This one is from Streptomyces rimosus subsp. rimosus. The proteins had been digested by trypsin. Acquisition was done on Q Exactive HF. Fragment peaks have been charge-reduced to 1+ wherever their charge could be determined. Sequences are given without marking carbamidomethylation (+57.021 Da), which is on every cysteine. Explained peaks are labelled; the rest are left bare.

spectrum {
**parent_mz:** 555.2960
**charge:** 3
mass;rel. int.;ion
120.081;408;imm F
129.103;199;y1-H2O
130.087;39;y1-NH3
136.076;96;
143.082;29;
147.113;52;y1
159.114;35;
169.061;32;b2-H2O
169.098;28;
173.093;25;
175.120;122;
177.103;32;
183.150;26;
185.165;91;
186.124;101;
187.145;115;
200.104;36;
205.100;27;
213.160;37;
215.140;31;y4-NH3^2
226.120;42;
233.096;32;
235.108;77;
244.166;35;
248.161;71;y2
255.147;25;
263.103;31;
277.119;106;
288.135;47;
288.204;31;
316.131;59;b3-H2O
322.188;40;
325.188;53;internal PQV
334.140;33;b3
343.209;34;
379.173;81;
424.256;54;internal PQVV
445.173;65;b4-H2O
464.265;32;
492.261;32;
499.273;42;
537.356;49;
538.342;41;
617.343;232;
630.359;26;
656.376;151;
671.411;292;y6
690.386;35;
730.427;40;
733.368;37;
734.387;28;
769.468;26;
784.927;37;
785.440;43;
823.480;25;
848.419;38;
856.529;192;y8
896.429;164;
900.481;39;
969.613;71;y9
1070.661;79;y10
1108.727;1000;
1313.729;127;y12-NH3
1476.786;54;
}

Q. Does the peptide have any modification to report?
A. No, none to report.

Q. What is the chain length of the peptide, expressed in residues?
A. Number of residues: 15.

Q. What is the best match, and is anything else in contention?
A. EGFEMTIGKPQVVTK (prob. 0.99)

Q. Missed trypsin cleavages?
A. No.

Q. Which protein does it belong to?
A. Large ribosomal subunit assembly factor BipA (typA, A0ABY3Z130), residues 405 to 419.

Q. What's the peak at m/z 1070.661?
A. The m/z 1070.661 peak is y10, meaning the last 10 residues (TIGKPQVVTK), charge 1+.

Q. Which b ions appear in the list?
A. b3.